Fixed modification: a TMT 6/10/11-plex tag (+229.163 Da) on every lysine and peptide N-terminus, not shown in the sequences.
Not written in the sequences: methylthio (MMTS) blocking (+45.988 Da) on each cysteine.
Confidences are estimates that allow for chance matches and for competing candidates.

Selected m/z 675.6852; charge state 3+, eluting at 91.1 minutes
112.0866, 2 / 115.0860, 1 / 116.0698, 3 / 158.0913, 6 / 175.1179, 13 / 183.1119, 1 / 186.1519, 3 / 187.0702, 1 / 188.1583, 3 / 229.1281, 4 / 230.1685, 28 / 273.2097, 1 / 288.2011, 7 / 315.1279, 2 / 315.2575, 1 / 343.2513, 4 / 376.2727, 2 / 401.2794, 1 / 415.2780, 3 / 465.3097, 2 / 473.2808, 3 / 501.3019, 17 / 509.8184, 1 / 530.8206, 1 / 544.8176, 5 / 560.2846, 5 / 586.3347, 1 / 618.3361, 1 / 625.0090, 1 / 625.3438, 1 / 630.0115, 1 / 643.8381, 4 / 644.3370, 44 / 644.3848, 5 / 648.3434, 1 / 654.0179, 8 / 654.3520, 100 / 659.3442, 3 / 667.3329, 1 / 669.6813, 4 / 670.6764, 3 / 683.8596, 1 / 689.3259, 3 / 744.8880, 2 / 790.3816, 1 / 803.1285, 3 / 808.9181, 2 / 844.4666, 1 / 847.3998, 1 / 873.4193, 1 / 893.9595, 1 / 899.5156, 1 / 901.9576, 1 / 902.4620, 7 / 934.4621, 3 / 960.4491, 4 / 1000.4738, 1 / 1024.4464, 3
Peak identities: 112.0866 -> immonium R-NH3; 158.0913 -> y1-NH3; 175.1179 -> y1; 229.1281 -> y2-NH3; 230.1685 -> intact tag; 315.1279 -> int. GEQ; 315.2575 -> a1; 343.2513 -> b1; 415.2780 -> b3^2; 473.2808 -> y4; 501.3019 -> b5^2; 544.8176 -> b6^2; 618.3361 -> b7^2; 654.3520 -> precursor-CH4SO^3; 659.3442 -> y6; 669.6813 -> precursor-H2O^3; 683.8596 -> b8^2; 790.3816 -> y7; 873.4193 -> y8-CH4SO; 960.4491 -> y9-CH4SO; 1024.4464 -> y9
Sequence: LKEGDSM(+15.99)MGEQVAR
Probability correct: 98%
Mods: oxidation on M7; Share of listed intensity explained: 61%; Bonds covered: 8 of 13; Source protein: Prostaglandin reductase 1 (Ptgr1, P97584); Taxon: Rattus norvegicus

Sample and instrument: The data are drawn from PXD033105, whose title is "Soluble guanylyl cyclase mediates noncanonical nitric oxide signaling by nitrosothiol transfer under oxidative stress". Species in the dataset: Mus musculus and Rattus norvegicus. Peptides were produced with trypsin as the protease. Mass spectrometer: Q Exactive HF.